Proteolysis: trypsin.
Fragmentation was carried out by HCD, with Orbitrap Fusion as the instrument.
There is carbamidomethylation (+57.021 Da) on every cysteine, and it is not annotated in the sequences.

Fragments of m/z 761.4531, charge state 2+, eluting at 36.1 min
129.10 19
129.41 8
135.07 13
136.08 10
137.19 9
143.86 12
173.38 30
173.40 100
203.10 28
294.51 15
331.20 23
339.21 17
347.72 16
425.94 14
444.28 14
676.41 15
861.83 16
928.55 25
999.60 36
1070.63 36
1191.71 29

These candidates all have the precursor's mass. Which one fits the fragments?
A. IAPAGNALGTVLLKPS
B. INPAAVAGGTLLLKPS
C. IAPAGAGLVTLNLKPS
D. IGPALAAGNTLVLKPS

Answer: D, IGPALAAGNTLVLKPS.

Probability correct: 0.99
Annotated peaks: 203.10 y_2, 331.20 y_3, 339.21 b_4, 444.28 y_4, 676.41 y_14^2, 928.55 y_9, 999.60 y_10, 1070.63 y_11, 1191.71 b_13